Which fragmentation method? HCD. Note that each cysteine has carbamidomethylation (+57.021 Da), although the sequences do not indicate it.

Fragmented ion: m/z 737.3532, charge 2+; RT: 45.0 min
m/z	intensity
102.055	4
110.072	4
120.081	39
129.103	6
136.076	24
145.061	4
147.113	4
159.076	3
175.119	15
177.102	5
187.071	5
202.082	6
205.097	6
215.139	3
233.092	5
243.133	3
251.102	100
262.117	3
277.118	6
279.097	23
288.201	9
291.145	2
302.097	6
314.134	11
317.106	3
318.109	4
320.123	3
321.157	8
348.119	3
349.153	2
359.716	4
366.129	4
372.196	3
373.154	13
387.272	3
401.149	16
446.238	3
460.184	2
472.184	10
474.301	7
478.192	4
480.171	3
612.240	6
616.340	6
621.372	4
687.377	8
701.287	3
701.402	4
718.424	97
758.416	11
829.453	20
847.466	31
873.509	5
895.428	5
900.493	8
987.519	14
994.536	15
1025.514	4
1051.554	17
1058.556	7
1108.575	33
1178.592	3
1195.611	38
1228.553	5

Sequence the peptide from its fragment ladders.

Precursor m/z 737.3532 at 2+ works out to 1472.692 Da neutral mass.

Reading the y ions from the C-terminus, with water plus a proton (19.018) as the start:
y1 175.119: +156.101 = R
y2 288.201: +113.082 = L/I
y3 387.272: +99.071 = V
y4 474.301: +87.029 = S
y5 621.372: +147.071 = F
y6 718.424: +97.052 = P
y7 847.466: +129.042 = E
y8 994.536: +147.070 = F
y9 1051.554: +57.018 = G
y10 1108.575: +57.021 = G
y11 1195.611: +87.036 = S
Whole peptide (MH+) minus the last y ion: 278.09 = tentatively D + Y, or M + M(+15.99), order unknown

b series, read from the N-terminus, starting from a proton (1.007):
b2 279.097: +278.090 = tentatively D + Y, or F + M, or M + M(+15.99), order unknown
b3 366.129: +87.032 = S
b 480.171: +114.042 = tentatively N, or G + G

That gives {278.090}SGGFEPFSVLR; these steps do not settle the rest. Read L as L or I.

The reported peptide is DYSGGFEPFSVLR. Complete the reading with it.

278.090 Da is DY, whose residues add up to 278.090.
The whole peptide comes to 1472.694 Da, against 1472.692 measured.

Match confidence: 0.99
Ions assigned:
y1	175.119
y2	288.201
y3	387.272
y4	474.301
y5	621.372
y6	718.424
y6 2+	359.716
y7	847.466
y8	994.536
y9	1051.554
y10	1108.575
y11	1195.611
b2	279.097
b3	366.129
b5	480.171
y6-NH3	701.402
y7-H2O	829.453
y11-NH3	1178.592
b3-H2O	348.119
a2	251.102
int. SG	145.061
int. GF-CO	177.102
int. SGG	202.082
int. GF	205.097
int. GGF	262.117
int. FE	277.118
int. SGGF	349.153
E immonium	102.055
F immonium	120.081
Y immonium	136.076